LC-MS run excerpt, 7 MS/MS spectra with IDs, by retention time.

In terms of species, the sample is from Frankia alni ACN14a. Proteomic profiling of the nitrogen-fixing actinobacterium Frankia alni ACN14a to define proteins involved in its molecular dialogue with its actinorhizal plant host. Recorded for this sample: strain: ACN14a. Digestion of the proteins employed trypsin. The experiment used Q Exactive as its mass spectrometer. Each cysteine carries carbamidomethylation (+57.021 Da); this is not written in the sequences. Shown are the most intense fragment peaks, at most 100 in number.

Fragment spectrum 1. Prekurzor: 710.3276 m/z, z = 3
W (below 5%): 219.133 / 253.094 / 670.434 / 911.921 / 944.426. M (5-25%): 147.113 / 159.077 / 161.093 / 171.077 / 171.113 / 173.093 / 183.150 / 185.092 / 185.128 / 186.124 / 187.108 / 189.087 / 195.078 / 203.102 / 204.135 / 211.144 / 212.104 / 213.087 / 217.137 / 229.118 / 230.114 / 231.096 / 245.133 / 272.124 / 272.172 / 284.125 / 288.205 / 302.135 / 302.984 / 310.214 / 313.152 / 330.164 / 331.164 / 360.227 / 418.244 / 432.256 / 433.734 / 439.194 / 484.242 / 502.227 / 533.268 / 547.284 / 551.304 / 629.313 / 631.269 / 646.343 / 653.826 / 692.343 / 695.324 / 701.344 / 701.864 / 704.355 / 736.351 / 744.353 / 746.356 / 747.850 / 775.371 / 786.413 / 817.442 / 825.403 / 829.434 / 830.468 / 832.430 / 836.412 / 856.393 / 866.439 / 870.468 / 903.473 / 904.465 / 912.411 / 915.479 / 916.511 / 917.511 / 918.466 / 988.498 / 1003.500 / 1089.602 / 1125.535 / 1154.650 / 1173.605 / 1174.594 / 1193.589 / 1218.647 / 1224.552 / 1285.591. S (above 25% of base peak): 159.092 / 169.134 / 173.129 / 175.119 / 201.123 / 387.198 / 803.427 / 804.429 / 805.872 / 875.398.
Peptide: STTQTPLDCHLMIEDPDR - 0.99
Assignments:
| m/z | ion |
|---|---|
| 175.119 | y1 |
| 387.198 | y3 |
| 502.227 | y4 |
| 631.269 | y5 |
| 744.353 | y6 |
| 875.398 | y7 |
| 1125.535 | y9 |
| 805.872 | y13 2+ |
| 856.393 | y14 2+ |
| 189.087 | b2 |
| 171.077 | b2-H2O |
| 272.124 | b3-H2O |
| 161.093 | a2 |
| 313.152 | int TTQ-H2O |
| 331.164 | int TTQ |
| 736.351 | int PLDCHL |

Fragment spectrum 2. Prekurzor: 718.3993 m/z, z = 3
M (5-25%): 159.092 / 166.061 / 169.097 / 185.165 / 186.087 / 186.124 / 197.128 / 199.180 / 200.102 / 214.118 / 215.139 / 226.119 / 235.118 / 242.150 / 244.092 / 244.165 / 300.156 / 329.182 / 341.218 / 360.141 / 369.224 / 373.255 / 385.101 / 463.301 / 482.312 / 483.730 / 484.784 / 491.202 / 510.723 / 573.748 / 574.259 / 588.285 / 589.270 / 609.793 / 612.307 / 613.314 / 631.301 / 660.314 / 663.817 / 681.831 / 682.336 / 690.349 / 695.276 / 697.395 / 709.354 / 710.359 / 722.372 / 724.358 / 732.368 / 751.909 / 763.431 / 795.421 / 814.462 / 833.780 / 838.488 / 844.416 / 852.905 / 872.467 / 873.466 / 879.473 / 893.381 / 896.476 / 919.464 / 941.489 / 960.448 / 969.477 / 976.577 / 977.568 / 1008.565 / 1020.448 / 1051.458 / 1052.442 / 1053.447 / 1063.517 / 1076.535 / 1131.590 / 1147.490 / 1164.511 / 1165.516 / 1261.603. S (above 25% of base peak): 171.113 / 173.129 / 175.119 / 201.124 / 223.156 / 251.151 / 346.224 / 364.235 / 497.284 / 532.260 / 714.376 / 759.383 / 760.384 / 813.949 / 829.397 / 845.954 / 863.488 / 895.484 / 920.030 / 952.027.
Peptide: HLIVTSGGGVAGILSM(+15.99)RDVVR - 0.90
Assignments:
| m/z | ion |
|---|---|
| 175.119 | y1 |
| 373.255 | y3 |
| 751.909 | y15 2+ |
| 795.421 | y16 2+ |
| 845.954 | y17 2+ |
| 895.484 | y18 2+ |
| 952.027 | y19 2+ |
| 1008.565 | y20 2+ |
| 251.151 | b2 |
| 364.235 | b3 |
| 463.301 | b4 |
| 763.431 | y16-CH4SO 2+ |
| 813.949 | y17-CH4SO 2+ |
| 863.488 | y18-CH4SO 2+ |
| 920.030 | y19-CH4SO 2+ |
| 346.224 | b3-H2O |
| 223.156 | a2 |
| 214.118 | int GGV |
| 242.150 | int AGI |
| 341.218 | int VAGI |

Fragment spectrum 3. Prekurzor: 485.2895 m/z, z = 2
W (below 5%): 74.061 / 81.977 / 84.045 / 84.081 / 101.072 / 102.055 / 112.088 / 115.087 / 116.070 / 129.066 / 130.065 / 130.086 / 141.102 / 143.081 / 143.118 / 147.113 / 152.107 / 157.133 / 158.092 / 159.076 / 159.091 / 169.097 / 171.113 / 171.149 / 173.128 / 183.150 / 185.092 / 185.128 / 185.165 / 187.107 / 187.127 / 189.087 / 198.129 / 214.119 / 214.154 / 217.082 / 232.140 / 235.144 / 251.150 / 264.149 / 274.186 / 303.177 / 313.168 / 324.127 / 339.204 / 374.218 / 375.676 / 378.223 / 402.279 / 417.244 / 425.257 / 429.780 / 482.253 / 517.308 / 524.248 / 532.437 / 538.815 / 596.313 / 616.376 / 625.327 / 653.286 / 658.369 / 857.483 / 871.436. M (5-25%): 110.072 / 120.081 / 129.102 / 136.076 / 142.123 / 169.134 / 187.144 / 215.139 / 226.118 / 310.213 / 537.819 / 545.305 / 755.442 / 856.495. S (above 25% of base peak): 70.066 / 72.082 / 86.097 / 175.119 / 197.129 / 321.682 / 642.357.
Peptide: LTLPQLER - 0.99
Assignments:
| m/z | ion |
|---|---|
| 175.119 | y1 |
| 417.244 | y3 |
| 545.305 | y4 |
| 642.357 | y5 |
| 321.682 | y5 2+ |
| 755.442 | y6 |
| 378.223 | y6 2+ |
| 856.495 | y7 |
| 215.139 | b2 |
| 158.092 | y1-NH3 |
| 264.149 | y4-H2O 2+ |
| 625.327 | y5-NH3 |
| 313.168 | y5-NH3 2+ |
| 197.129 | b2-H2O |
| 310.213 | b3-H2O |
| 187.144 | a2 |
| 226.118 | int PQ |
| 339.204 | int LPQ |
| 70.066 | immonium P |
| 74.061 | immonium T |
| 84.045 | immonium E-H2O |
| 86.097 | immonium L/I |
| 101.072 | immonium Q |
| 102.055 | immonium E |
| 112.088 | immonium R-NH3 |

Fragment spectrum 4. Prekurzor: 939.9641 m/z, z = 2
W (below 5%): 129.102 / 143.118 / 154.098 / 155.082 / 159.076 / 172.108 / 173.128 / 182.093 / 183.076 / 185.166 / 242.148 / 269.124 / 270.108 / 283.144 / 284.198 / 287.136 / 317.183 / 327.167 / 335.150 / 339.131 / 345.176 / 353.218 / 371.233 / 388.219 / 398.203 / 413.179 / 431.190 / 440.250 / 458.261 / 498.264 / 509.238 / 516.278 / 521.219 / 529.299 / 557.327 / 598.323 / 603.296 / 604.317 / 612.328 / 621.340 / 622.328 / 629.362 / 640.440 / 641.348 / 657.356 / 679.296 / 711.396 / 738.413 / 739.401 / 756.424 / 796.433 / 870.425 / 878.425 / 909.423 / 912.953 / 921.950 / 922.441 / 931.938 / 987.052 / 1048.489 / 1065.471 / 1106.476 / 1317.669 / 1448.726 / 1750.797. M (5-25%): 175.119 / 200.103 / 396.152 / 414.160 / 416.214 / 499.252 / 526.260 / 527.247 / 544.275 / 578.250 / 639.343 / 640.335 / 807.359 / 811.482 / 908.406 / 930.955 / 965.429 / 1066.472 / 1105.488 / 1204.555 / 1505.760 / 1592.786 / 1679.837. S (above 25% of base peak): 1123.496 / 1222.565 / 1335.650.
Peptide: QASSGLLVGTGTGATGWCR - 0.99
Assignments:
| m/z | ion |
|---|---|
| 175.119 | y1 |
| 335.150 | y2 |
| 578.250 | y4 |
| 679.296 | y5 |
| 807.359 | y7 |
| 908.406 | y8 |
| 965.429 | y9 |
| 1066.472 | y10 |
| 1123.496 | y11 |
| 1222.565 | y12 |
| 1335.650 | y13 |
| 1448.726 | y14 |
| 1505.760 | y15 |
| 1592.786 | y16 |
| 200.103 | b2 |
| 287.136 | b3 |
| 431.190 | b5 |
| 544.275 | b6 |
| 657.356 | b7 |
| 756.424 | b8 |
| 1105.488 | y11-H2O |
| 1106.476 | y11-NH3 |
| 1204.555 | y12-H2O |
| 182.093 | b2-H2O |
| 183.076 | b2-NH3 |
| 269.124 | b3-H2O |
| 270.108 | b3-NH3 |
| 413.179 | b5-H2O |
| 414.160 | b5-NH3 |
| 526.260 | b6-H2O |
| 527.247 | b6-NH3 |
| 639.343 | b7-H2O |
| 640.335 | b7-NH3 |
| 738.413 | b8-H2O |
| 739.401 | b8-NH3 |
| 172.108 | a2 |
| 516.278 | a6 |
| 629.362 | a7 |
| 930.955 | prec-H2O 2+ |
| 159.076 | int AS |
| 284.198 | int GLL |
| 345.176 | int SSGL |
| 371.233 | int SGLL |

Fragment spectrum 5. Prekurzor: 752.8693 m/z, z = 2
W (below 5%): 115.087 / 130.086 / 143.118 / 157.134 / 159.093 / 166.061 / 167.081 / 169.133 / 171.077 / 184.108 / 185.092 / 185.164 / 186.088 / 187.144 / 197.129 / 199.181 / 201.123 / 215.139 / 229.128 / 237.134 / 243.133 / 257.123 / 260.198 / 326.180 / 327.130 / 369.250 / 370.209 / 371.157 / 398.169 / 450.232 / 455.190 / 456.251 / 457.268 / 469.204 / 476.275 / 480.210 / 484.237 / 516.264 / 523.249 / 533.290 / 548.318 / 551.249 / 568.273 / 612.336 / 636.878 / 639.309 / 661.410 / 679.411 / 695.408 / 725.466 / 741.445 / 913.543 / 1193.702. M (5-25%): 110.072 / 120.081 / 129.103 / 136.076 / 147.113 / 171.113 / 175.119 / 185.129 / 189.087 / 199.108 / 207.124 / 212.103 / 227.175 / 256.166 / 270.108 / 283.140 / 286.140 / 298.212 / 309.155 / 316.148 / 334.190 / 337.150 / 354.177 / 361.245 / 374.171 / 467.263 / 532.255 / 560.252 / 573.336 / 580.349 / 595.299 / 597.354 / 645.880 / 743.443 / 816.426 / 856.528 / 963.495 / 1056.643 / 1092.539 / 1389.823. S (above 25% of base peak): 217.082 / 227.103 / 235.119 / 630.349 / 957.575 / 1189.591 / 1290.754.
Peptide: TDVPEFWPGDTLK - 0.99
Assignments:
| m/z | ion |
|---|---|
| 147.113 | y1 |
| 260.198 | y2 |
| 361.245 | y3 |
| 476.275 | y4 |
| 533.290 | y5 |
| 630.349 | y6 |
| 816.426 | y7 |
| 963.495 | y8 |
| 1092.539 | y9 |
| 1189.591 | y10 |
| 595.299 | y10 2+ |
| 217.082 | b2 |
| 316.148 | b3 |
| 129.103 | y1-H2O |
| 130.086 | y1-NH3 |
| 516.264 | y5-NH3 |
| 612.336 | y6-H2O |
| 189.087 | a2 |
| 270.108 | int PGD |
| 371.157 | int PGDT |
| 374.171 | int PEF |
| 560.252 | int PEFW |
| 120.081 | immonium F |
| 159.093 | immonium W |
Likely interfering peptide: LGDPNAALIVPHVTLLGPTTVR (3+), giving b2 171.113, y1 175.119, b3 286.140, b6 568.273, y5 573.336, b7 639.309, y7 743.443, y8 856.528, y9 957.575, y10 1056.643, y11 1193.702, y12 1290.754, y13 1389.823

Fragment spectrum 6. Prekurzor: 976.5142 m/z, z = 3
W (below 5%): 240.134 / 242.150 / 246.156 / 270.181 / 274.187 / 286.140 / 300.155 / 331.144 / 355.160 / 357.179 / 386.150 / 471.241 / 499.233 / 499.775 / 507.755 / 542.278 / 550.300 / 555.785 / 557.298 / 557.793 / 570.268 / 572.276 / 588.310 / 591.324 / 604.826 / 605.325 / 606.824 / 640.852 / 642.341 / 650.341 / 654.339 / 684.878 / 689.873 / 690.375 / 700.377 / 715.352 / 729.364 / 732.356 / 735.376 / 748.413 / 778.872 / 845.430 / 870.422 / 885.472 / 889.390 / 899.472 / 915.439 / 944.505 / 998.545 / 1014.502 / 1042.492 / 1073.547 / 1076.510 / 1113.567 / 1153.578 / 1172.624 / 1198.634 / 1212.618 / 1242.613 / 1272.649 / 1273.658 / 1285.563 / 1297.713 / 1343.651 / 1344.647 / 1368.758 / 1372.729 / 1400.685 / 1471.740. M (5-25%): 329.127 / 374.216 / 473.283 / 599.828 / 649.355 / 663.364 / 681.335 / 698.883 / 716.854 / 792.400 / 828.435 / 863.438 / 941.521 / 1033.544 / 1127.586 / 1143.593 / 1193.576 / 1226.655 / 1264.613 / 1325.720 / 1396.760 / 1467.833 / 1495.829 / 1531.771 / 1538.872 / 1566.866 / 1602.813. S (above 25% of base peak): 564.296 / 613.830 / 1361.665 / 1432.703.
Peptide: LGFRPEQLGEVVAVAPACGLAGFDVGAAR - 0.99
Assignments:
| m/z | ion |
|---|---|
| 246.156 | y2 |
| 374.216 | y4 |
| 473.283 | y5 |
| 588.310 | y6 |
| 735.376 | y7 |
| 792.400 | y8 |
| 863.438 | y9 |
| 1033.544 | y11 |
| 1193.576 | y12 |
| 1264.613 | y13 |
| 1361.665 | y14 |
| 681.335 | y14 2+ |
| 1432.703 | y15 |
| 716.854 | y15 2+ |
| 1531.771 | y16 |
| 1602.813 | y17 |
| 700.377 | b6 |
| 828.435 | b7 |
| 941.521 | b8 |
| 998.545 | b9 |
| 499.775 | b9 2+ |
| 1127.586 | b10 |
| 564.296 | b10 2+ |
| 1226.655 | b11 |
| 613.830 | b11 2+ |
| 1325.720 | b12 |
| 663.364 | b12 2+ |
| 1396.760 | b13 |
| 698.883 | b13 2+ |
| 1495.829 | b14 |
| 748.413 | b14 2+ |
| 1566.866 | b15 |
| 845.430 | y9-H2O |
| 1343.651 | y14-H2O |
| 1344.647 | y14-NH3 |
| 555.785 | b10-NH3 2+ |
| 604.826 | b11-H2O 2+ |
| 689.873 | b13-H2O 2+ |
| 690.375 | b13-NH3 2+ |
| 1368.758 | a13 |
| 1467.833 | a14 |
| 1538.872 | a15 |
| 240.134 | int APA |
| 242.150 | int QL |
| 270.181 | int VVA |
| 286.140 | int GEV |
| 300.155 | int LGE |
| 329.127 | int PAC |
| 331.144 | int CGL |
| 355.160 | int PEQ |
| 386.150 | int PACG |
| 499.233 | int PACGL |
| 570.268 | int PACGLA |

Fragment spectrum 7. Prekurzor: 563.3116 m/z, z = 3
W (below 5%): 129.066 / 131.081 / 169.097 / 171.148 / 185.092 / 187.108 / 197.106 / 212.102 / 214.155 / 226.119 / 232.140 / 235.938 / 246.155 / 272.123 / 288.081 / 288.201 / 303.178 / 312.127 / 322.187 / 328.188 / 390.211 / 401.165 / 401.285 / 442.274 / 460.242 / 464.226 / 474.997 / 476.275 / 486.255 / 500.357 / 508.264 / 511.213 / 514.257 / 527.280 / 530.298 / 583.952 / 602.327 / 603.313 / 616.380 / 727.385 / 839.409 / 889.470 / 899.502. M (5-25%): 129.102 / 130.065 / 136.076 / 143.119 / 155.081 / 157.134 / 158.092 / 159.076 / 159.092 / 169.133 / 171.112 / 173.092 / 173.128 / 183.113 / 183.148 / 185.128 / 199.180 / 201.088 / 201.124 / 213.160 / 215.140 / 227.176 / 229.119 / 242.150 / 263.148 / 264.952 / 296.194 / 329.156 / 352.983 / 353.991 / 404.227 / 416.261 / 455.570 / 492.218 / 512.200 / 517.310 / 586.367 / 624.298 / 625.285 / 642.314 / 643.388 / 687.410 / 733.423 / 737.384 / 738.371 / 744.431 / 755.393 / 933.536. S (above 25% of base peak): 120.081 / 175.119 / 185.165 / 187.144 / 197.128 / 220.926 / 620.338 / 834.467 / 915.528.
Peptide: QIGDDLLVTIGSVTTR - 0.99
Assignments:
| m/z | ion |
|---|---|
| 175.119 | y1 |
| 620.338 | y6 |
| 733.423 | y7 |
| 834.467 | y8 |
| 933.536 | y9 |
| 242.150 | b2 |
| 642.314 | b6 |
| 755.393 | b7 |
| 158.092 | y1-NH3 |
| 602.327 | y6-H2O |
| 603.313 | y6-NH3 |
| 915.528 | y9-H2O |
| 511.213 | b5-H2O |
| 512.200 | b5-NH3 |
| 624.298 | b6-H2O |
| 625.285 | b6-NH3 |
| 737.384 | b7-H2O |
| 738.371 | b7-NH3 |
| 214.155 | a2 |
| 288.081 | int GDD |
| 401.165 | int IGDD |
Likely interfering peptide: SATLAVAESITGGLLAGR (3+), giving b2 159.076, y2 232.140, y3 303.178, y4 416.261, y6 586.367, y7 643.388, y8 744.431